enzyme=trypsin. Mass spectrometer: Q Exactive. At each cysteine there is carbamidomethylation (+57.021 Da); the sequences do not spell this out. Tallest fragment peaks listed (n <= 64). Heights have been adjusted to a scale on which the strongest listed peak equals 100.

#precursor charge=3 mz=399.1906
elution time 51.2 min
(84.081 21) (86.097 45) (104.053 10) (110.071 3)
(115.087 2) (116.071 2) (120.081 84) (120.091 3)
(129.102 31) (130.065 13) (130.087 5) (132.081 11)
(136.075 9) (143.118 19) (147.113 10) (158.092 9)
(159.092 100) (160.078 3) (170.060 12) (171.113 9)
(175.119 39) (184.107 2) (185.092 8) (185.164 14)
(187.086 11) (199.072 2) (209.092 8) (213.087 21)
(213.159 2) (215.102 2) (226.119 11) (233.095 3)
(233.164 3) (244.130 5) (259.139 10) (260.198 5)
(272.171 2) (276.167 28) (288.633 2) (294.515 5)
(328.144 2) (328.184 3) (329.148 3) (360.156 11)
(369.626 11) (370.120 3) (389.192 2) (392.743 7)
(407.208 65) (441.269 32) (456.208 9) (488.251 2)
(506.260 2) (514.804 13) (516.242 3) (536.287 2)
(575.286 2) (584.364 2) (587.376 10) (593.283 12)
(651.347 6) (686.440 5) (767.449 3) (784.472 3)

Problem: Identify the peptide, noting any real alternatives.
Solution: DKPDFWMTR
Conf.: 0.99
Not ruled out: -

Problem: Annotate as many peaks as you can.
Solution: 175.119 (y1); 276.167 (y2); 407.208 (y3); 593.283 (y4); 244.130 (b2); 456.208 (b4); 158.092 (y1-NH3); 259.139 (y2-NH3); 389.192 (y3-H2O); 288.633 (y4-NH3++); 226.119 (b2-H2O); 185.092 (internal PD-CO); 213.087 (internal PD); 233.095 (internal MT); 360.156 (internal PDF); 488.251 (internal KPDF); 84.081 (immonium K-NH3); 104.053 (immonium M); 120.081 (immonium F); 159.092 (immonium W)

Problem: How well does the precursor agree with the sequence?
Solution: Taking 399.1903 as the calculated m/z, the error equals +0.7 ppm.

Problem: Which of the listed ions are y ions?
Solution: y1, y2, y3 and y4.